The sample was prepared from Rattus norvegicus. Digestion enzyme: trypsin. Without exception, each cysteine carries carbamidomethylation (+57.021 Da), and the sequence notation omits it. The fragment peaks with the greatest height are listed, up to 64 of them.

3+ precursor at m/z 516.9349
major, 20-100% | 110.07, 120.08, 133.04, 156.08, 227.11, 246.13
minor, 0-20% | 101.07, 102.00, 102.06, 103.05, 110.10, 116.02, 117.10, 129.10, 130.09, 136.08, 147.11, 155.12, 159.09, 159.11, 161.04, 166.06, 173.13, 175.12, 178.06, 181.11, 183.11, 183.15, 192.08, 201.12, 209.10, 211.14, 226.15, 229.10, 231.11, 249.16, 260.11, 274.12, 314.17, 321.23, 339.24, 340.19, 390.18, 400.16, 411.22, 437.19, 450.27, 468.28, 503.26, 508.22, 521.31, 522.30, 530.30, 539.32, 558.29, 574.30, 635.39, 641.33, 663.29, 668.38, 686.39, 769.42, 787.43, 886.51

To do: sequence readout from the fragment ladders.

Taking the precursor at m/z 516.9349 with its charge of 3+, we get a neutral mass of 1547.783 Da.

Reading the y ions from the C-terminus, with water plus a proton (19.018) as the start:
y1 156.08: +137.06 = H
y2 227.11: +71.03 = A
y3 390.18: +163.07 = Y
y4 503.26: +113.08 = L/I
y5 663.29: +160.03 = C(+57.02)
Delta (MH+ - last y): 885.50 = a gap, not read here

b series, N-terminal residue first, counted from a proton (1.007):
b2 226.15: +225.14 = a gap (could be K + P, in either order)
b3 339.24: +113.09 = L/I
b4 468.28: +129.04 = E
b5 539.32: +71.04 = A
b6 686.39: +147.07 = F
b7 787.43: +101.04 = T
b8 886.51: +99.08 = V

What the steps support is (225.14 Da)LEAFTVCLYAH; they leave the rest open. Any L could be I.

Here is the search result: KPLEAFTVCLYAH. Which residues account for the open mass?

225.14: KP, 225.148 by calculation
Whole peptide: calculated 1547.781 Da, measured 1547.783.

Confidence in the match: confident, 99%
Peak identities: 156.08 [y1]; 120.08 [immonium F]; 110.07 [immonium H]; 227.11 [y2]; 246.13 [internal CL-CO]; 133.04 [immonium C(cam)]; 274.12 [internal CL]; 390.18 [y3]; 539.32 [b5]; 136.08 [immonium Y]; 437.19 [internal CLY]; 183.15 [internal PL-CO]; 787.43 [b7]; 340.19 [internal PLE]; 663.29 [y5]; 686.39 [b6]; 411.22 [internal PLEA]; 769.42 [b7-H2O]; 173.13 [internal TV-CO]; 503.26 [y4]; 209.10 [y2-H2O]; 211.14 [internal PL]; 226.15 [b2]; 321.23 [b3-H2O]; 260.11 [internal VC]; 339.24 [b3]; 521.31 [b5-H2O]; 102.06 [immonium E]; 468.28 [b4]; 201.12 [internal TV]; 668.38 [b6-H2O]; 183.11 [internal TV-H2O]; 558.29 [internal PLEAF]; 886.51 [b8]; 450.27 [b4-H2O]; 508.22 [internal FTVC]; 314.17 [internal LEA]